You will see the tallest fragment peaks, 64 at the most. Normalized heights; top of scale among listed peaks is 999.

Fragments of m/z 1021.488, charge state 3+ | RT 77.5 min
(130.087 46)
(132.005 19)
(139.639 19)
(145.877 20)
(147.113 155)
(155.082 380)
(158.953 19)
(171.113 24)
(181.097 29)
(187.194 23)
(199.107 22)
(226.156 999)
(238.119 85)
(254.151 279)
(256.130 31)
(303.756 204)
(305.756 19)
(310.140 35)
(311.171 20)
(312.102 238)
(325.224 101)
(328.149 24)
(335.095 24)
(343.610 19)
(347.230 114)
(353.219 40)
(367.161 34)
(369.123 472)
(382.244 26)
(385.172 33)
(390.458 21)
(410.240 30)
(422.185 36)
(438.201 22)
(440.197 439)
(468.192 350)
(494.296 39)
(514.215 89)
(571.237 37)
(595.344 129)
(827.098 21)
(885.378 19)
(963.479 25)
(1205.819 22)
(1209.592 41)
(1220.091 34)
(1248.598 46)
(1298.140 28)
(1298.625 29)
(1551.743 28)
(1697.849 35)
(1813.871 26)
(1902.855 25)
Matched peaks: 147.113 -> y1, 347.230 -> y3, 494.296 -> y4, 595.344 -> y5, 1209.592 -> y10, 1697.849 -> y14, 963.479 -> y16^2+, 1220.091 -> y21^2+, 1248.598 -> y22^2+, 1298.140 -> y23^2+, 312.102 -> b3, 369.123 -> b4, 468.192 -> b5, 130.087 -> y1-17, 440.197 -> a5, 238.119 -> internal GPT-18, 254.151 -> internal PGV, 256.130 -> internal GPT, 310.140 -> internal PTE-18, 328.149 -> internal PTE, 353.219 -> internal PGVV, 385.172 -> internal GPTE, 410.240 -> internal PGVVG, 514.215 -> internal PTEAD
Best hit: C[Pyro-carbamidomethyl]APGVVGPTEADIDFDIIRNDNDTFTVK
Probability correct: 0.40
Lower-ranked matches: none close

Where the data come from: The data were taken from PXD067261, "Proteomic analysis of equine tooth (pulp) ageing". Biological source: Equus caballus. The sample: material: dental pulp of cheek tooth; extract: guanidine hydrochloride extract. Proteolysis: trypsin. Tandem mass spectra were obtained on Q Exactive HF.